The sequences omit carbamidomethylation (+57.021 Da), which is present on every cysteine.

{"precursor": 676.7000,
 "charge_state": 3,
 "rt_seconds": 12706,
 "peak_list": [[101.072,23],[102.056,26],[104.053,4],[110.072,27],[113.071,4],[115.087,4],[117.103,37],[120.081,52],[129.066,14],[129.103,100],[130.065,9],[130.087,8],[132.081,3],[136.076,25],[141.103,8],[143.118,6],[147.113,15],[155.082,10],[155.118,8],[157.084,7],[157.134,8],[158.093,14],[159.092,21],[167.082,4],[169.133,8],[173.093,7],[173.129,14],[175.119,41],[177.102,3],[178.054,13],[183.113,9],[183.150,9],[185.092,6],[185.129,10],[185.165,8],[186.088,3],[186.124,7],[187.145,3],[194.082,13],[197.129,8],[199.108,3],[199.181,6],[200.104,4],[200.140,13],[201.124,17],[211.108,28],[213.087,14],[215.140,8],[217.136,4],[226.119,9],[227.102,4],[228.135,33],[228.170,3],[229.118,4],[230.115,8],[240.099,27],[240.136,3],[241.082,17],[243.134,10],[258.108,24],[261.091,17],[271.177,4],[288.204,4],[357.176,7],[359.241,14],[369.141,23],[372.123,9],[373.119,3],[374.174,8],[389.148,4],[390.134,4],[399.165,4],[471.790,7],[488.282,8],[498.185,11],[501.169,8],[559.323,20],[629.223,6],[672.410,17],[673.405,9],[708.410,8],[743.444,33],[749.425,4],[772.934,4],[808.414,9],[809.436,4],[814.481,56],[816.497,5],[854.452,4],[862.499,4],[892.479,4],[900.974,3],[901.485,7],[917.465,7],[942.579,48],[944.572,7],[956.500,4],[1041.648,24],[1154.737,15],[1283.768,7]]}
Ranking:
1) VQEQEMELVKAALAEALR (confidence 99%)
PTMs: none | Explained intensity: 37% | Protein match: Echinoderm microtubule-associated protein-like 3 (EML3, Q32P44) | Location: 25-42 | Taxon: Homo sapiens | Measured neutral mass: 2027.078 Da | Order not shown by the fragments: V1-Q2, Q4-M6
Peak annotations: {"immonium Q": 101.072, "immonium E": 102.056, "immonium M": 104.053, "y1-NH3": 158.093, "y1": 175.119, "a2": 200.140, "b2-NH3": 211.108, "b2": 228.135, "y2-NH3": 271.177, "y2": 288.204, "b3": 357.176, "y3": 359.241, "internal-EME-H2O": 372.123, "internal-MEL": 374.174, "internal-QEM": 389.148, "internal-EME": 390.134, "y9++": 471.790, "y4": 488.282, "y5": 559.323, "y6": 672.410, "y7": 743.444, "y8": 814.481, "y16-NH3++": 892.479, "y16++": 900.974, "y9": 942.579, "y17-NH3++": 956.500, "y10": 1041.648, "y11": 1154.737, "y12": 1283.768}

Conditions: Sample: Homo sapiens. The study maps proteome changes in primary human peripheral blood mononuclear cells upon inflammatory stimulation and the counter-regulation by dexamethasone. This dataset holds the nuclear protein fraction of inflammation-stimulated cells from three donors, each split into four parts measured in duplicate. Sample details: material: peripheral blood mononuclear cells; treatment: inflammatory stimulation; extract: nuclear proteins; method: Q Exactive LC-MS/MS. The peptides result from digestion with trypsin. Note that fragmentation was by HCD.